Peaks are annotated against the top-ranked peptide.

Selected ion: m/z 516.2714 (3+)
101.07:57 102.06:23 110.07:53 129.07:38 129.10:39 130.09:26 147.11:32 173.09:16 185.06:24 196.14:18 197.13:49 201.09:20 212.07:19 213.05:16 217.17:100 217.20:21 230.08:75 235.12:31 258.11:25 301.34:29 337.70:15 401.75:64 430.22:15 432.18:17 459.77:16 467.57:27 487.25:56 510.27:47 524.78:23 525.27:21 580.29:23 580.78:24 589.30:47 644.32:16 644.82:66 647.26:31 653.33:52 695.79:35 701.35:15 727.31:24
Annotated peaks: a1 101.07 | immonium E 102.06 | y1-H2O 129.10 | y1-NH3 130.09 | y1 147.11 | y6^2 401.75 | parent-H2O^3 510.27 | y8^2 524.78 | y9-H2O^2 580.29 | y9^2 589.30 | y10-H2O^2 644.32 | y10-NH3^2 644.82 | y10^2 653.33 | b6-H2O 727.31
Rank 1: QLQEMDERRTIK
Match confidence: strong, 90%
Calculated monoisotopic mass: 1545.7933 Da; Precursor error: -0.6 ppm; Explained intensity: 40%; Cleavages seen: 5 of 11; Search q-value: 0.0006; Taxon: Mus musculus; Measured neutral mass: 1545.792 Da

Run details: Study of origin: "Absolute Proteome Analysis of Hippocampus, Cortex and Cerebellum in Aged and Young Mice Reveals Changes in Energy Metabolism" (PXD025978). The sample was prepared from Mus musculus. Sample details: strain: C57BL/10J; extract: SDS lysate, MED FASP LysC and trypsin digest. enzyme=trypsin. Spectra were recorded on Q Exactive HF using HCD fragmentation.